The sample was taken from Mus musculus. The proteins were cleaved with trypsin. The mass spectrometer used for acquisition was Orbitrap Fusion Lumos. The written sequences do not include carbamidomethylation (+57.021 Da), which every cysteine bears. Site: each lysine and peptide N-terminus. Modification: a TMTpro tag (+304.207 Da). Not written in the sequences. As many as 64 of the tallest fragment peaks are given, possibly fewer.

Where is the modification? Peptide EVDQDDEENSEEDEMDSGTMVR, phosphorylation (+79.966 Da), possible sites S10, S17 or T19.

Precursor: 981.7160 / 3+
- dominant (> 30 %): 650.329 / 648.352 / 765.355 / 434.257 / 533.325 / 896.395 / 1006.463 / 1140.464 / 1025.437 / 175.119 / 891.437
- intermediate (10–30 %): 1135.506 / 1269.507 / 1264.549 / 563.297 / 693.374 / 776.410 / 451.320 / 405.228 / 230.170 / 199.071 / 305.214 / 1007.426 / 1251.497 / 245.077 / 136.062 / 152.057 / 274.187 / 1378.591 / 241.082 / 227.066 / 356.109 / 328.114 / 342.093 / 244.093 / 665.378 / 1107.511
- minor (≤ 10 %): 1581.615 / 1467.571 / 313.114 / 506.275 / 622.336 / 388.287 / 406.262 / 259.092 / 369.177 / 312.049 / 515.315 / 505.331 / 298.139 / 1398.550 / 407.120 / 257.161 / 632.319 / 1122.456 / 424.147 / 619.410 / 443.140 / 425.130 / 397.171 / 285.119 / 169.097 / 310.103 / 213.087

y(6) at 650.329, y(7) at 765.355 and y(8) at 896.395 will fit S10 but will not fit S17. Ion(s) y(6) at 650.329, y(7) at 765.355 and y(8) at 896.395: match for S10, no match for T19. It is on S10, making the peptide EVDQDDEENS[Phospho]EEDEMDSGTMVR.

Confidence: 99%
Matched peaks: y(1) at 175.119 | int DE-H2O at 227.066 | int EE-H2O at 241.082 | int DQ at 244.093 | int DE at 245.077 | y(2)-NH3 at 257.161 | int EE at 259.092 | y(2) at 274.187 | intact tag at 305.214 | y(3) at 405.228 | a(1) at 406.262 | b(1) at 434.257 | a(2) at 505.331 | y(4) at 506.275 | b(2)-H2O at 515.315 | b(2) at 533.325 | y(5) at 563.297 | y(6)-H2O at 632.319 | b(3) at 648.352 | y(6) at 650.329 | y(7) at 765.355 | b(4) at 776.410 | b(5) at 891.437 | y(8) at 896.395 | b(6) at 1006.463 | y(9)-H2O at 1007.426 | y(9) at 1025.437 | a(7) at 1107.511 | y(10)-H2O at 1122.456 | b(7) at 1135.506 | y(10) at 1140.464 | y(11)-H2O at 1251.497 | b(8) at 1264.549 | y(11) at 1269.507 | b(9) at 1378.591 | y(12) at 1398.550 | y(13)-H3PO4 at 1467.571 | y(14)-H3PO4 at 1581.615